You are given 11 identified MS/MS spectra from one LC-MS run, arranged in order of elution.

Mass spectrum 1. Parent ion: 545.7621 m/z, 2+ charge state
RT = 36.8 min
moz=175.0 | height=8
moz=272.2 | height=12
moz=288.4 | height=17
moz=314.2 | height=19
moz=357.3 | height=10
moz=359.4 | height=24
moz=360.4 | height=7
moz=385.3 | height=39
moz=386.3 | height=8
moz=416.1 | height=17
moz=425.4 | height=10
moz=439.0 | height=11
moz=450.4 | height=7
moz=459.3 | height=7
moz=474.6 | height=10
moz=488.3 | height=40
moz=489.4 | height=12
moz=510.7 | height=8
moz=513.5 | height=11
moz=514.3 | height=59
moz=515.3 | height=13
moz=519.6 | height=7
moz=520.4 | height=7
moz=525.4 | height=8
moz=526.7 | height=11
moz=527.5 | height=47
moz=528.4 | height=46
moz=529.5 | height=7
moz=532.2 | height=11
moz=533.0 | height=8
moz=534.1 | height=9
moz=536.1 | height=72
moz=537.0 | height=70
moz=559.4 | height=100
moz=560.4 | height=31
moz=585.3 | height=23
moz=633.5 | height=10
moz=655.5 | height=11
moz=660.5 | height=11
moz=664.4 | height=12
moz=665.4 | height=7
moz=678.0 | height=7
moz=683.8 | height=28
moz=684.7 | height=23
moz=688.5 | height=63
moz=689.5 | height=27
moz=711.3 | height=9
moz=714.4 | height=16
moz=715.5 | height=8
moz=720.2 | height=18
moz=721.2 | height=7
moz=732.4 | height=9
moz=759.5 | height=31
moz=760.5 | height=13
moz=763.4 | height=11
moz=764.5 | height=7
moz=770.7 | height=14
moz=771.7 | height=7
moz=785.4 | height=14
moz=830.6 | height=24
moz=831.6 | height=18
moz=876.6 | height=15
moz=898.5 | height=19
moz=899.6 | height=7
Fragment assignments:
288.4	y2 +LR
359.4	y3 +A
488.3	y4 +E
559.4	y5 +A
688.5	y6 +E
759.5	y7 +A
830.6	y8 +A
416.1	y8²⁺
532.2	b5
732.4	b7 +AE
314.2	b3-H2O
385.3	b4-H2O
514.3	b5-H2O
585.3	b6-H2O
714.4	b7-H2O
785.4	b8-H2O
898.5	b9-H2O
360.4	y3 13C
386.3	b4-H2O 13C
489.4	y4 13C
515.3	b5-H2O 13C
560.4	y5 13C
689.5	y6 13C
715.5	b7-H2O 13C
760.5	y7 13C
899.6	b9-H2O 13C
Candidate sequences: {"EMAAEAEALR": "very high, 99%"}

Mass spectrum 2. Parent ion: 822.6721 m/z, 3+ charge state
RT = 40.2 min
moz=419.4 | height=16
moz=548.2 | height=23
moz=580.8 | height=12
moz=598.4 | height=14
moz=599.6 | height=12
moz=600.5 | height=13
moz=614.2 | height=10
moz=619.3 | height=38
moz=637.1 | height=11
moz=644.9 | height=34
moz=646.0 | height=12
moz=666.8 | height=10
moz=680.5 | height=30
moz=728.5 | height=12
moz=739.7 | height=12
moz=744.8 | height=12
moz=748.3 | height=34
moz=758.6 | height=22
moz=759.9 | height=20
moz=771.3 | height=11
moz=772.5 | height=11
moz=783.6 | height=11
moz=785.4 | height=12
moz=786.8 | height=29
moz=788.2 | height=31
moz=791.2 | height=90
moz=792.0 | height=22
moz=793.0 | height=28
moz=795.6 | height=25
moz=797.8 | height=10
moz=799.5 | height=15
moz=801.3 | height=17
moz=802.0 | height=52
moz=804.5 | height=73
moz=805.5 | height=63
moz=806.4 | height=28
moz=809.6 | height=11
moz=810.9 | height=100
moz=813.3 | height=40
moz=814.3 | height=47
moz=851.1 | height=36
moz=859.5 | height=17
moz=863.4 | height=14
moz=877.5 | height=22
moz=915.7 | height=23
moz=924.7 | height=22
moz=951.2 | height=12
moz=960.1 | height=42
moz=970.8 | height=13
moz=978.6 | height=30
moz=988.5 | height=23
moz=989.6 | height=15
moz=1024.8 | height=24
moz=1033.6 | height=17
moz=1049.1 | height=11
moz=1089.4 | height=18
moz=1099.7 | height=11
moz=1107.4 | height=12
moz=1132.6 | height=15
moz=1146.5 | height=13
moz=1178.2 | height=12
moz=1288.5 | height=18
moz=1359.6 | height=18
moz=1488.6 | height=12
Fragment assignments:
548.2	y4
619.3	y5 +A
748.3	y6 +E
877.5	y7 +E
978.6	y8 +T
1107.4	y9 +E
739.7	y13²⁺
804.5	y14²⁺ +E
988.5	b10
1288.5	b13 +NDA
644.9	b13²⁺
1359.6	b14 +A
680.5	b14²⁺
1488.6	b15 +E
744.8	b15²⁺
924.7	b18²⁺ +TEE
960.1	b19²⁺ +A
1146.5	b22²⁺ +EED
851.1	b17-H2O²⁺
989.6	b10 13C
Candidate sequences: {"VAGNETSEAENDAAETEEAEEDR": "very high, 99%"}

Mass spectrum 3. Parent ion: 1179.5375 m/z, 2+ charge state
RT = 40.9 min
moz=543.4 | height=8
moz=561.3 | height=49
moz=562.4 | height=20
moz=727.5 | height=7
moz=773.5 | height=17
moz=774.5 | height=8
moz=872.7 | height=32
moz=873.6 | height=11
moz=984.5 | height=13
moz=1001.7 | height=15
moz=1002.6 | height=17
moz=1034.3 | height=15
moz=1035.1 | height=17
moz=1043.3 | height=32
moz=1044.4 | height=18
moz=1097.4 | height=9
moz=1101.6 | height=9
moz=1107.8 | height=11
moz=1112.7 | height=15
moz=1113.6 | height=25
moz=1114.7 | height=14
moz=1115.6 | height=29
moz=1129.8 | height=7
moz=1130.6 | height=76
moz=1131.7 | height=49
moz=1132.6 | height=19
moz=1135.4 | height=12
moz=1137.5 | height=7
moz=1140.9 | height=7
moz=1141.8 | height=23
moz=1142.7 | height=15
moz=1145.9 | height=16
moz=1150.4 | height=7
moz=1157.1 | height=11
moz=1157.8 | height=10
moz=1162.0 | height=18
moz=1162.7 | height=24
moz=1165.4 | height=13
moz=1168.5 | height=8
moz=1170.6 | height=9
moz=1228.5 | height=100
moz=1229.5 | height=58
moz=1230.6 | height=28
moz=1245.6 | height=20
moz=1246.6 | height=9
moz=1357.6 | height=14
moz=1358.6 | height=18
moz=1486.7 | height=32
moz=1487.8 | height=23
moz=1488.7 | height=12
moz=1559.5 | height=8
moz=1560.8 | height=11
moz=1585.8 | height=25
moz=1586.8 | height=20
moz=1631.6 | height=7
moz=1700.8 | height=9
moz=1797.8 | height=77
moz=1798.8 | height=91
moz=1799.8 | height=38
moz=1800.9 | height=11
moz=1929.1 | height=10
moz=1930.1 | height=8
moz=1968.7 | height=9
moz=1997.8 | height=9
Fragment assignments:
561.3	y5
773.5	y7 +PD
872.7	y8 +V
1001.7	y9 +E
1130.6	y10 +E
1245.6	y11 +D
1560.8	y14 +GEE
1631.6	y15 +A
1043.3	y19²⁺
1107.8	y20²⁺ +E
727.5	b7
984.5	b10 +AGE
1113.6	b11 +E
1228.5	b12 +D
1357.6	b13 +E
1486.7	b14 +E
1585.8	b15 +V
1797.8	b17 +PD
1997.8	b19 +SI
543.4	y5-H2O
1170.6	precursor-H2O²⁺
562.4	y5 13C
774.5	y7 13C
873.6	y8 13C
1114.7	b11 13C
1131.7	y10 13C
1229.5	b12 13C
1246.6	y11 13C
1487.8	b14 13C
1586.8	b15 13C
1798.8	b17 13C
Candidate sequences: {"SGERPVTAGEEDEEVPDSIDAR": "very high, 99%"}

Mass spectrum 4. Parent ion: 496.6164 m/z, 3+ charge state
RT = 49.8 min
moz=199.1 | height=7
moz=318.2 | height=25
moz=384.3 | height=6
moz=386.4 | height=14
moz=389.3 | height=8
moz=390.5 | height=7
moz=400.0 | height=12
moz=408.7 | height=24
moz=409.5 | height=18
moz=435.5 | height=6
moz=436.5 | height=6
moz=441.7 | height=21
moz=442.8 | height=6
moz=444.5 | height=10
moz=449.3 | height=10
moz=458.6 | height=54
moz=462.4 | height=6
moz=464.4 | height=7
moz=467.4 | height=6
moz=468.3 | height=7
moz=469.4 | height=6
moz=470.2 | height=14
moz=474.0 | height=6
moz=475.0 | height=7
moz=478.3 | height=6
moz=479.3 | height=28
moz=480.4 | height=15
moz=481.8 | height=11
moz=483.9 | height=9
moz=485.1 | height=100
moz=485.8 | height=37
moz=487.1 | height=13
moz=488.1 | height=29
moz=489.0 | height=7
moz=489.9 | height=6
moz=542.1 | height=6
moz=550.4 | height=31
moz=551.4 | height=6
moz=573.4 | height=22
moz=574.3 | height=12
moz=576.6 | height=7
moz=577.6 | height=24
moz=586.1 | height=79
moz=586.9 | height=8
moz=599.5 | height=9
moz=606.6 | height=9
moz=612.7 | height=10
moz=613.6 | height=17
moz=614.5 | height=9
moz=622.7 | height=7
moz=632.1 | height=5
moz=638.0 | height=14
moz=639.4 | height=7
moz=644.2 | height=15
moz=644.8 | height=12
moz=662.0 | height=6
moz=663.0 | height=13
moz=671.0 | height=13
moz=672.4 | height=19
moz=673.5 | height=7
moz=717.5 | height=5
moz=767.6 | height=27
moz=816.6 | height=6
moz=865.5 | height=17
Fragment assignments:
318.2	y3 +GNK
389.3	y4 +A
573.4	y6 +AI
672.4	y7 +V
386.4	y8²⁺ +V
717.5	b7
816.6	b8 +V
408.7	b8²⁺
458.6	b9²⁺ +V
550.4	b11²⁺ +AI
586.1	b12²⁺ +A
449.3	b9-H2O²⁺
673.5	y7 13C
Candidate sequences: {"QHGPPSIVVAIAGNK": "very high, 99%"}

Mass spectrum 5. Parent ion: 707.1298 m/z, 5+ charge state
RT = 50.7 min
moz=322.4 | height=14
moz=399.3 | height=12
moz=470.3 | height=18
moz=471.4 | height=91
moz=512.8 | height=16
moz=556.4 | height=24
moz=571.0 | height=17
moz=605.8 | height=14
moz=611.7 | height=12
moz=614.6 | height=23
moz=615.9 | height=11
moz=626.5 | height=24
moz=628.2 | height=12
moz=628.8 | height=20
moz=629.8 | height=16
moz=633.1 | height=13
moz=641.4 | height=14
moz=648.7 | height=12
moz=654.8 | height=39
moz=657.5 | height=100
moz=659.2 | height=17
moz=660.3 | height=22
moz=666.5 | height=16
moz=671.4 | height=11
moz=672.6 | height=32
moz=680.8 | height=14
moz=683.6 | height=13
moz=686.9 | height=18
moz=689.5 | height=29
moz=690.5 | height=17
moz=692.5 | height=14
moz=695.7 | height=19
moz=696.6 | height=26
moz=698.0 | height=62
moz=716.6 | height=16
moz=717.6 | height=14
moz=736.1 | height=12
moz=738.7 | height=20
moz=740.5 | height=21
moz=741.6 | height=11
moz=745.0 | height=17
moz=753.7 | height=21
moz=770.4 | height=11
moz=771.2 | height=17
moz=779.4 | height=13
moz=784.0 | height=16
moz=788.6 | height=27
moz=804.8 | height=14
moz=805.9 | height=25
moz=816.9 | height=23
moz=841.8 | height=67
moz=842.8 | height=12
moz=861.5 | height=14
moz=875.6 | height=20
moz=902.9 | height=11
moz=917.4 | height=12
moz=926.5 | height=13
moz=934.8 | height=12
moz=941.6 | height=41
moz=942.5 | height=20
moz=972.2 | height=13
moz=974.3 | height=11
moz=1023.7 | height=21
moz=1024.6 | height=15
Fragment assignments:
556.4	y6
716.6	y7 +C[Carbamidomethyl]
941.6	y10 +PGA
471.4	y10²⁺
657.5	y16²⁺
841.8	y20²⁺
660.3	b7
470.3	b5-H2O
770.4	b8-H2O or y8-NH3
942.5	y10 13C
Candidate sequences: {"[Acetyl]-AESSAATQSPSVSSSSSGAEPSALGGGGGSPGAC[Carbamidomethyl]PALGAK": "high, 90%"}

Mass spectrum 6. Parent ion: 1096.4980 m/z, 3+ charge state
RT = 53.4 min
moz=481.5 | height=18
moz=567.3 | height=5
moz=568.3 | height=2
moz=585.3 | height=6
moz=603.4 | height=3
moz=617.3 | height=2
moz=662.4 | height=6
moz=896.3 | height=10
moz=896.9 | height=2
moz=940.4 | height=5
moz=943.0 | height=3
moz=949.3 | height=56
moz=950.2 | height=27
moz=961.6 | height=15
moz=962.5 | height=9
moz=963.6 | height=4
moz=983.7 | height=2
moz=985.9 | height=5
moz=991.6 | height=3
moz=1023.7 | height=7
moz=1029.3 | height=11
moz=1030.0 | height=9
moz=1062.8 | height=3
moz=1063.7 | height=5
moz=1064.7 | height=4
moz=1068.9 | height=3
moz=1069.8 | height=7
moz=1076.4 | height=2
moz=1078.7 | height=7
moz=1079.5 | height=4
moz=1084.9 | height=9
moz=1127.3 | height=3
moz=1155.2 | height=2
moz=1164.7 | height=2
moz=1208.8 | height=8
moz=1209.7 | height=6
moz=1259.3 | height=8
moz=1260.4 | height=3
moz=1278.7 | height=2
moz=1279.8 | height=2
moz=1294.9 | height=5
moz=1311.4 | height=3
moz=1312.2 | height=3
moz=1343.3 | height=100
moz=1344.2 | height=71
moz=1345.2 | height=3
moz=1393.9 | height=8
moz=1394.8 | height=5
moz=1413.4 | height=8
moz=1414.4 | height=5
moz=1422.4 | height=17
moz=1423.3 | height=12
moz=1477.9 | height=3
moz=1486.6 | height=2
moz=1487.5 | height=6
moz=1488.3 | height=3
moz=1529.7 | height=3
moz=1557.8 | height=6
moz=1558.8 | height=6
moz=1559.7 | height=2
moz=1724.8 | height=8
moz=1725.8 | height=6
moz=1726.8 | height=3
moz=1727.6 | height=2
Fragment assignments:
961.6	y8
481.5	y8²⁺
1208.8	y20²⁺
1259.3	y21²⁺ +T
1343.3	y23²⁺ +PA
1422.4	y25²⁺ +GT
1486.6	y26²⁺ +E
1029.3	y27³⁺ +L
1413.4	y25-H2O²⁺
585.3	b6-H2O
962.5	y8 13C
Candidate sequences: {"TTLEGTPATYQGDVYYC[Carbamidomethyl]AGYDPPM[Oxidation]KPYGR": "high, 90%"}

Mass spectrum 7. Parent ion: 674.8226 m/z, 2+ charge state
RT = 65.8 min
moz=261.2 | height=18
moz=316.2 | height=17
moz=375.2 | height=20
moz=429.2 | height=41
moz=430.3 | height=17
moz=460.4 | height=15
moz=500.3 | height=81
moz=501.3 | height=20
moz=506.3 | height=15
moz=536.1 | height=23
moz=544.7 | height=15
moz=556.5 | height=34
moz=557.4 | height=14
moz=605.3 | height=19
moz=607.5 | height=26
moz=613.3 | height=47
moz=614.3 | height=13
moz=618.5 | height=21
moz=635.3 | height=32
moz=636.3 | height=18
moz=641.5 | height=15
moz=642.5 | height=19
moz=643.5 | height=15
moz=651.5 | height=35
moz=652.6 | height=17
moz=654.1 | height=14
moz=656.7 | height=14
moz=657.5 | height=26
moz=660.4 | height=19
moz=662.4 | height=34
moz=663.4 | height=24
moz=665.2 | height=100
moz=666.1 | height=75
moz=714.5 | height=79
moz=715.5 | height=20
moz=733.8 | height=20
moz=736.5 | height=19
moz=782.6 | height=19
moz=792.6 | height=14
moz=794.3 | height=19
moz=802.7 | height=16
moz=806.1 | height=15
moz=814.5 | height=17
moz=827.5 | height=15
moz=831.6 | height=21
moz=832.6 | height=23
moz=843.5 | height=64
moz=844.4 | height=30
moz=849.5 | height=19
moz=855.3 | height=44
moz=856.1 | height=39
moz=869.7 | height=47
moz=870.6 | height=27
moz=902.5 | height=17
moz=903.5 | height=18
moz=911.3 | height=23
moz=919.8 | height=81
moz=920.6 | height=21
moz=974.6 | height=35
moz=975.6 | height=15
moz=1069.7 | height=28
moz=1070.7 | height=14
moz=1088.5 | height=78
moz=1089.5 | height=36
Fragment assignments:
316.2	y2 +C[Carbamidomethyl]H
429.2	y3 +L
500.3	y4 +A
613.3	y5 +I
714.5	y6 +T
843.5	y7 +E
974.6	y8 +M
1088.5	y9 +N
261.2	b2 +FL
375.2	b3 +N
506.3	b4 +M
635.3	b5 +E
849.5	b7 +TI
831.6	b7-H2O
902.5	b8-H2O
903.5	b8-NH3
501.3	y4 13C
614.3	y5 13C
715.5	y6 13C
844.4	y7 13C
975.6	y8 13C
1089.5	y9 13C
Candidate sequences: {"FLNMETIALC[Carbamidomethyl]H": "very high, 99%"}

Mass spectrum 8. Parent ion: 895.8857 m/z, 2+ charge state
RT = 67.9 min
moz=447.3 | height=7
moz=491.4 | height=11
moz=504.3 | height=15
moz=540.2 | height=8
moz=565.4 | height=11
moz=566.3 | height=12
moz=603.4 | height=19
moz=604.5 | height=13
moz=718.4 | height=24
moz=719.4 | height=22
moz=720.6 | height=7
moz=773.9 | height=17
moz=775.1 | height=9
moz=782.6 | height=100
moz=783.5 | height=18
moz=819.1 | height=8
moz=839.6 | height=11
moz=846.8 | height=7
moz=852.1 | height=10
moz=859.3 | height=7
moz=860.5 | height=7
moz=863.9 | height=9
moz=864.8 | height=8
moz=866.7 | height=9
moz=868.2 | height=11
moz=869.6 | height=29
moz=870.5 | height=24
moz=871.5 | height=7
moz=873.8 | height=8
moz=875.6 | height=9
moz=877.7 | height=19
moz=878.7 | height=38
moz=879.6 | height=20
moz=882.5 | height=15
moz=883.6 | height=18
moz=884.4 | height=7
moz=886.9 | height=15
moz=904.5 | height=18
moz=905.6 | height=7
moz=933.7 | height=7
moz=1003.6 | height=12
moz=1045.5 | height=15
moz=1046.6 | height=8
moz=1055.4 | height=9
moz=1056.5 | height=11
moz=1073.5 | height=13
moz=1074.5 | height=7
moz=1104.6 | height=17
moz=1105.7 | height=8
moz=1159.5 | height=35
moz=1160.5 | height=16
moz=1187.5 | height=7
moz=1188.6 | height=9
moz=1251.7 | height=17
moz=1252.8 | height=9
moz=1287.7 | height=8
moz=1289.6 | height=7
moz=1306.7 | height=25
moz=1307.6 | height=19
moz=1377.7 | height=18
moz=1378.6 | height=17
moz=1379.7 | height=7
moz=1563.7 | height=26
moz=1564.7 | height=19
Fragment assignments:
491.4	y5
882.5	y8 +YDL
1306.7	y11 +YNM[Oxidation]
1377.7	y12 +A
1563.7	y13 +W
782.6	y13²⁺
839.6	y14²⁺ +N
1187.5	b9
1289.6	y11-NH3
1055.4	b8-NH3
1159.5	a9
886.9	precursor-H2O²⁺
1307.6	y11 13C
1378.6	y12 13C
1564.7	y13 13C
Candidate sequences: {"LNWAYNM[Oxidation]YDLDGDGK": "very high, 99%"}

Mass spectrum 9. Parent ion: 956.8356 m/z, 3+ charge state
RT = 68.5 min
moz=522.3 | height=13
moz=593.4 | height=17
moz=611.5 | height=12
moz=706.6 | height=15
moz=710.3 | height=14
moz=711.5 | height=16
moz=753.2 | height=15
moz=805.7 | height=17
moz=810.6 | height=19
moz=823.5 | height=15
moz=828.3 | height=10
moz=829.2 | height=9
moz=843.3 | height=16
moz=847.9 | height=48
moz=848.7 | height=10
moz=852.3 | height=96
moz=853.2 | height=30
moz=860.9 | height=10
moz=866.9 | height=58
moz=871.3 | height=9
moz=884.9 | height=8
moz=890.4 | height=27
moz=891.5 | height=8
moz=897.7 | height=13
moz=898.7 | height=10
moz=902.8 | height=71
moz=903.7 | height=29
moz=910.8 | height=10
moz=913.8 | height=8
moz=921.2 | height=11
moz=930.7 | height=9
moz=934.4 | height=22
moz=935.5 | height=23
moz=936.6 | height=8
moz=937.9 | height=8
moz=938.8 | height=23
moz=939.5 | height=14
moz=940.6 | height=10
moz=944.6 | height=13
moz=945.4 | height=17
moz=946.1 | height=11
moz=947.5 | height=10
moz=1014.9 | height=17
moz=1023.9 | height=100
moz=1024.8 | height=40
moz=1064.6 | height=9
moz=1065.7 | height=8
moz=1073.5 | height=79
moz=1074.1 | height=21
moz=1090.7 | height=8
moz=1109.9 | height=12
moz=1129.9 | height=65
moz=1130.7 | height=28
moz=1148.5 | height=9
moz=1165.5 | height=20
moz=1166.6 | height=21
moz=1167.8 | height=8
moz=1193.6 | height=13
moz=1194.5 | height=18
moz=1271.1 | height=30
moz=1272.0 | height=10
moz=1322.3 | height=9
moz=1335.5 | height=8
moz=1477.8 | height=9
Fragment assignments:
810.6	y6
753.2	y14²⁺
852.3	y16²⁺ +PT
902.8	y17²⁺ +T
1023.9	y19²⁺ +EL
1073.5	y20²⁺ +V
1129.9	y21²⁺ +L
1165.5	y22²⁺ +A
1193.6	y23²⁺ +G
1271.1	y25²⁺ +PG
847.9	y25³⁺
866.9	y26³⁺ +G
890.4	y27³⁺ +A
913.8	y28³⁺ +A
611.5	b8
823.5	b10 +LV
1166.6	b13 +ELT
522.3	b7-H2O
934.4	b11-H2O
1148.5	b13-H2O
Candidate sequences: {"EAAGPGGALVELTPTPGGLALVSPYHTHR": "high, 90%"}

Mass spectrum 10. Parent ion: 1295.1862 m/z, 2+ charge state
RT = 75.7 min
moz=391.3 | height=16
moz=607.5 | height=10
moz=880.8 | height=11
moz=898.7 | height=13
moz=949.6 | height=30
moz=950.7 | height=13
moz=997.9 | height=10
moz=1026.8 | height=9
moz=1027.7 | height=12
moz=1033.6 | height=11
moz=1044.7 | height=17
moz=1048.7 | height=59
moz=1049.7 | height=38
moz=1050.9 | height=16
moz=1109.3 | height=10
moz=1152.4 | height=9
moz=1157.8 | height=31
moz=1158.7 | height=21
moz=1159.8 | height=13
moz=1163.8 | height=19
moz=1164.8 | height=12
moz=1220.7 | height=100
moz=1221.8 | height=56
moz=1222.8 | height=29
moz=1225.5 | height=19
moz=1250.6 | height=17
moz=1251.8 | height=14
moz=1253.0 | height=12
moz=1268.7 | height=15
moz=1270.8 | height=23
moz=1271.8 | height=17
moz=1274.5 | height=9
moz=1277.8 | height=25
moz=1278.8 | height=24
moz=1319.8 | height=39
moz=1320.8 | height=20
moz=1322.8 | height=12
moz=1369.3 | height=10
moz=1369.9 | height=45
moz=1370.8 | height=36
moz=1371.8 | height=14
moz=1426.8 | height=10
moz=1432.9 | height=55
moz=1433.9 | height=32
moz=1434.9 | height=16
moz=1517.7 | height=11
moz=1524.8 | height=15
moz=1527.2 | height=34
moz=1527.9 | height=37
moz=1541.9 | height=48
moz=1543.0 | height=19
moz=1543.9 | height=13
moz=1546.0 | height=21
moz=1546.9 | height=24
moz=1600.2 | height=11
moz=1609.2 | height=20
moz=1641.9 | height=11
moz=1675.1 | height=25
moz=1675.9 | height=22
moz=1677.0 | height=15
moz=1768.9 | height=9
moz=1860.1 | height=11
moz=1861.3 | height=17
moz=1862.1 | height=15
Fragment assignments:
391.3	y3 +PFK
607.5	y5 +TD
949.6	y9
1048.7	y10 +V
1163.8	y11 +D
1220.7	y12 +G
1319.8	y13 +V
1432.9	y14 +L
1546.0	y15 +I
1675.1	y16 +E
1860.1	y18 +GK
1109.3	y21²⁺ +VEE
1044.7	b9
1157.8	b10 +I
1270.8	b11 +L
1369.9	b12 +V
1426.8	b13 +G
1541.9	b14 +D
1768.9	b17 +VGA
1524.8	b14-NH3
950.7	y9 13C
1049.7	y10 13C
1158.7	b10 13C
1164.8	y11 13C
1221.8	y12 13C
1271.8	b11 13C
1320.8	y13 13C
1370.8	b12 13C
1433.9	y14 13C
1543.0	b14 13C
1546.9	y15 13C
1675.9	y16 13C
Candidate sequences: {"C[Carbamidomethyl]IVVEEGKEILVGDVGATITDPFK": "high, 90%"}

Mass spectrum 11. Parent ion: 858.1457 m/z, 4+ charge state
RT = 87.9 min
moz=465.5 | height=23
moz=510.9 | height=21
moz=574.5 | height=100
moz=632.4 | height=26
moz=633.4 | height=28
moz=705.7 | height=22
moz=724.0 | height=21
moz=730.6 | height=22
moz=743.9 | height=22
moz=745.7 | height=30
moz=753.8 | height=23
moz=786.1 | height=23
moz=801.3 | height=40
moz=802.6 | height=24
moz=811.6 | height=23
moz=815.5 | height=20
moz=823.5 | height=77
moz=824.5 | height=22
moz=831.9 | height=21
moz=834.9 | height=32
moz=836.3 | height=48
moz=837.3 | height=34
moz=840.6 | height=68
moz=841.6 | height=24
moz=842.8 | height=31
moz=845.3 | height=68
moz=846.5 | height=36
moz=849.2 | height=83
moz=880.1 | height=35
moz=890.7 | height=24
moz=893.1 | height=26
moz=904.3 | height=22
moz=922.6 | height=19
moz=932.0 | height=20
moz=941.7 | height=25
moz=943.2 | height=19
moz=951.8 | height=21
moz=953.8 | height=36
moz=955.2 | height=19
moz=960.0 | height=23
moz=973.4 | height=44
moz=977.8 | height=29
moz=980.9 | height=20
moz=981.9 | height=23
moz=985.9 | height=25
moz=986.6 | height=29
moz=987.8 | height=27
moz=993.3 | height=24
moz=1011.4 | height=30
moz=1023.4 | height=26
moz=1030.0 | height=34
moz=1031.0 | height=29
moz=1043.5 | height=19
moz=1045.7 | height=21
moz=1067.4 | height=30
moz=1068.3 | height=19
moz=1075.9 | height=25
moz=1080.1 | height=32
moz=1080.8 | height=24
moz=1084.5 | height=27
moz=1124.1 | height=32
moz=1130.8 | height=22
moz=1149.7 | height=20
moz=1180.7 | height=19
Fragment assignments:
922.6	y8
574.5	y10²⁺ +PQ
836.3	y14²⁺
893.1	y15²⁺ +L
633.4	b5
823.5	b14²⁺
880.1	b15²⁺ +L
953.8	b16²⁺ +F
1084.5	b18²⁺ +DF
Candidate sequences: {"DIEQM[Oxidation]PQQPTYVQALFDFDPQEDGELGFR": "high, 90%"}

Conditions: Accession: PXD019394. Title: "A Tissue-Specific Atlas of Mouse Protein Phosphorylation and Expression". organism=Mus musculus. Conditions of this sample: run type: fraction series; material: brain; extract: whole proteome, in-gel tryptic digest; fraction: 11. Proteins were subjected to digestion with trypsin. Which instrument and fragmentation? LTQ Orbitrap and CID. Fragments were measured at unit resolution, so match them within 0.5 m/z.